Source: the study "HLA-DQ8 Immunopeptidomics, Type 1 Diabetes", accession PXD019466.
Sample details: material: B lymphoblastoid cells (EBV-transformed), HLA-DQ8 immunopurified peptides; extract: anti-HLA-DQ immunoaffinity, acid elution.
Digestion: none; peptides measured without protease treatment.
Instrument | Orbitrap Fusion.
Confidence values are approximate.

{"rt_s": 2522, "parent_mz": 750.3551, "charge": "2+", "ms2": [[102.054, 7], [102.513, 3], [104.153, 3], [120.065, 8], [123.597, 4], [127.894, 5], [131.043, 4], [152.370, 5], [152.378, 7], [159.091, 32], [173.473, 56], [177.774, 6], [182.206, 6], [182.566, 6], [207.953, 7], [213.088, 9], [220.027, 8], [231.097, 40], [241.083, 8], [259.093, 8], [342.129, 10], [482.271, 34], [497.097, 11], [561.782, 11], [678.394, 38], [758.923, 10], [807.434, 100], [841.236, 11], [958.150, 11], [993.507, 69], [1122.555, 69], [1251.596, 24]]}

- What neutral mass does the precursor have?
  Applying (m/z − 1.00728) × 2 yields 1498.696 Da.

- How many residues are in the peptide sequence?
  A total of 13 residues.

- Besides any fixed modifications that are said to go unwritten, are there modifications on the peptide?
  No, none.

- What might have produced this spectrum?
  KPQGAPVEWEEET, 0.99

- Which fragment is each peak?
  b8 807.434
b9 993.507
b10 1122.555
y2-H2O 231.097
b7 678.394
b5 482.271
imm. W 159.091
b11 1251.596
b10++ 561.782
int. EE-H2O 241.083
y1 120.065
int. EE 259.093
y1-H2O 102.054

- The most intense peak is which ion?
  The signal at m/z 807.434 is annotated b8: the first 8 residues (KPQGAPVE), charge 1+.

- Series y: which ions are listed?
  y1.

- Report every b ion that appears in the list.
  b5, b7, b8, b9, b10 and b11.